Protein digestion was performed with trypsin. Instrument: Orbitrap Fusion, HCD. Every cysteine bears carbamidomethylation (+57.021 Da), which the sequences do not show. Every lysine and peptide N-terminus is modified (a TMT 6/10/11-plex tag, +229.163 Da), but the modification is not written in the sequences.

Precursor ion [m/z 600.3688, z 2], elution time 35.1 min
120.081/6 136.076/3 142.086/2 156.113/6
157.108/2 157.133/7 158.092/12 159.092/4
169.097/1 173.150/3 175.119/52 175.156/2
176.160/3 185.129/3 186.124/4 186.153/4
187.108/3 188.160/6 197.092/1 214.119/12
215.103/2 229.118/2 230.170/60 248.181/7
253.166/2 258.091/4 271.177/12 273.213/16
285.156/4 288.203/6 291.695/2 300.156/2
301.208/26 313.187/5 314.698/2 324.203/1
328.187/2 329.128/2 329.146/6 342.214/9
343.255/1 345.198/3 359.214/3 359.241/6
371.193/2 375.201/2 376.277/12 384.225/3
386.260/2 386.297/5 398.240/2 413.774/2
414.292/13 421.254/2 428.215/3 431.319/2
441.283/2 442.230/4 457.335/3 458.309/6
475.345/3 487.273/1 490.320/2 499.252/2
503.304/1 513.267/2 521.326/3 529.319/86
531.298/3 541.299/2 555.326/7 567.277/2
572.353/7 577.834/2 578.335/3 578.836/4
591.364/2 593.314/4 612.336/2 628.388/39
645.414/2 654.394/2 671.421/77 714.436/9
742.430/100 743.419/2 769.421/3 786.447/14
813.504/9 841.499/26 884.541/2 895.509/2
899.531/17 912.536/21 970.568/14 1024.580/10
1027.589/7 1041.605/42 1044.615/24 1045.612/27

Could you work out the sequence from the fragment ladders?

Precursor m/z 600.3688 at 2+ works out to 1198.723 Da neutral mass.

y-ion ladder, read starting at the C-terminus, from H2O plus a proton (19.018):
y1 175.119: +156.101 = R
y2 288.203: +113.084 = L/I
y3 359.241: +71.038 = A
y4 458.309: +99.068 = V
y5 572.353: +114.044 = N
y6 671.421: +99.068 = V
y7 786.447: +115.026 = D
y8 899.531: +113.084 = L/I
Interval from the last y ion to the full peptide (MH+): 300.20 = A with the terminal +229.16

b ladder, read from the N-terminal end, beginning with a proton (1.007):
b1 301.208: +300.201 = A with the terminal +229.16
b2 414.292: +113.084 = L/I
b3 529.319: +115.027 = D
b4 628.388: +99.069 = V
b5 742.430: +114.042 = N
b6 841.499: +99.069 = V
b7 912.536: +71.037 = A
Last b ion to whole peptide (MH+, less water): 269.18 = a gap (could be L/I + R, in either order)

For the matched peptide, ALDVNVALR, the calculated mass is 1198.724 Da. Caveat: nothing in these steps tells L from I.

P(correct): 0.99
Peak assignments: 742.430 [b5+], 529.319 [b3+], 671.421 [y6+], 230.170 [intact tag], 175.119 [y1+], 628.388 [b4+], 841.499 [b6+], 301.208 [b1+], 912.536 [b7+], 899.531 [y8+], 273.213 [a1+], 786.447 [y7+], 414.292 [b2+], 214.119 [internal VN], 271.177 [y2-NH3+], 158.092 [y1-NH3+], 342.214 [y3-NH3+], 813.504 [a6+], 714.436 [a5+], 157.133 [internal AL-CO], 555.326 [y5-NH3+], 572.353 [y5+], 329.146 [internal DVN], 458.309 [y4+], 359.241 [y3+], 288.203 [y2+], 386.297 [a2+], 313.187 [internal VNV], 285.156 [internal NVA], 186.124 [internal VN-CO], 442.230 [internal LDVN], 384.225 [internal VNVA], 185.129 [internal AL], 769.421 [y7-NH3+], 428.215 [internal DVNV], 187.108 [internal DV-CO], 884.541 [a7+], 215.103 [internal DV], 591.364 [parent-H2O++], 895.509 [b7-NH3+], 229.118 [internal LD], 441.283 [y4-NH3+], 398.240 [internal NVAL], 654.394 [y6-NH3+], 157.108 [y1-H2O+], 328.187 [internal LDV]